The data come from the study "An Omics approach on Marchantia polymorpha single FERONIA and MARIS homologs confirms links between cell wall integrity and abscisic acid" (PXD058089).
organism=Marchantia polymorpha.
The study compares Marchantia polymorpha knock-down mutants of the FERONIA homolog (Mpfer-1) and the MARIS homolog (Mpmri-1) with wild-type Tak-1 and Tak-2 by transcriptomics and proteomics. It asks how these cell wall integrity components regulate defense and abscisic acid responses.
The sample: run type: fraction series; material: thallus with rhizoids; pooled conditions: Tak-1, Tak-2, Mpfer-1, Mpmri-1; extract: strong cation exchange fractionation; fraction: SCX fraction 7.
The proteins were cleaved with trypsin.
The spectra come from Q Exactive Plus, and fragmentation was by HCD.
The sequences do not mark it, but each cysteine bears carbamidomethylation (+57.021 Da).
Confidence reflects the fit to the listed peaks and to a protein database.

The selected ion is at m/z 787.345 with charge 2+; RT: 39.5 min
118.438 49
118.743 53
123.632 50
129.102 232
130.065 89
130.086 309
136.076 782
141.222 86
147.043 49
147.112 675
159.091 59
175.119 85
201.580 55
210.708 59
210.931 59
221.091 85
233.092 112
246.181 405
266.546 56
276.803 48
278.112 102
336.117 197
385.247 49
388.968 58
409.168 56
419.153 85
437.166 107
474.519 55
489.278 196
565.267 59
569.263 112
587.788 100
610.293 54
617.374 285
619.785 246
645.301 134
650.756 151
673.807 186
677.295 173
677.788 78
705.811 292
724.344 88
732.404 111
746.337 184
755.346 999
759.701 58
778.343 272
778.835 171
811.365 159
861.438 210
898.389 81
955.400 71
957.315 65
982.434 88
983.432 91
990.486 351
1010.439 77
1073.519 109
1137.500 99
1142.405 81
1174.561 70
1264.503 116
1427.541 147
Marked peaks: 147.112 y1 +K, 246.181 y2 +V, 489.278 y4 +GW, 617.374 y5 +K, 732.404 y6 +D, 861.438 y7 +E, 990.486 y8 +E, 569.263 y9++ +M(+15.99), 619.785 y10++ +T, 677.295 y11++ +D, 705.811 y12++ +G, 221.091 b2 +YG, 336.117 b3 +D, 437.166 b4 +T, 957.315 b8, 129.102 y1-H2O, 130.086 y1-NH3, 1073.519 y9-CH4SO, 1174.561 y10-CH4SO, 587.788 y10-CH4SO++, 645.301 y11-CH4SO++, 673.807 y12-CH4SO++, 419.153 b4-H2O, 1264.503 b11-CH4SO, 409.168 a4, 755.346 parent-CH4SO++, 778.343 parent-H2O++, 778.835 parent-NH3++, 136.076 imm(Y), 159.091 imm(W)
Top hit: YGDTM(+15.99)EEDKGWVK
Assignment confidence: 99%
Next best: none in contention
Mods: oxidation on M5; Molecular formula: C68H100N16O25S; Matched intensity: 73%; Bonds covered: 11 of 12